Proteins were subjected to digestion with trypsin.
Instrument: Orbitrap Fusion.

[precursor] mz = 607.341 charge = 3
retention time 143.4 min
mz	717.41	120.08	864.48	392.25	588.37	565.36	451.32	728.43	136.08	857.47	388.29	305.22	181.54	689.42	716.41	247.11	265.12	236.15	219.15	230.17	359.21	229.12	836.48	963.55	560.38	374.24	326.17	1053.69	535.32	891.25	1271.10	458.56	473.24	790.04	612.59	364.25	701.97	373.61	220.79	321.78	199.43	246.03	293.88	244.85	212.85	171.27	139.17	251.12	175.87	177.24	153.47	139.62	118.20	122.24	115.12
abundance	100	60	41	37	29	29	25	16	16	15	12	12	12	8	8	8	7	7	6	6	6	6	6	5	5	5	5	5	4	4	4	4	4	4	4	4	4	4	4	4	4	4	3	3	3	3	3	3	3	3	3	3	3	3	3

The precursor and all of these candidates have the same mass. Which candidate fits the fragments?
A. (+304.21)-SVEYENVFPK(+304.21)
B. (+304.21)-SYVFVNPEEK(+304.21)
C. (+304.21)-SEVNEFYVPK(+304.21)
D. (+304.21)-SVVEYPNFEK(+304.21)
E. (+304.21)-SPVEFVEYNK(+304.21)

Option E: (+304.21)-SPVEFVEYNK(+304.21). The b and y ion matches total 2 for A, 2 for B, 2 for C, 2 for D and 9 for E.

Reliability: near certain, 99%
Explained peaks:
  451.32 y1
  565.36 y2
  728.43 y3
  857.47 y4
  392.25 b1
  588.37 b3
  717.41 b4
  864.48 b5
  963.55 b6
  364.25 a1
  560.38 a3
  689.42 a4
  836.48 a5
  229.12 internal-VE
  326.17 internal-PVE
  473.24 internal-PVEF
  120.08 imm F
  136.08 imm Y
  305.22 intact tag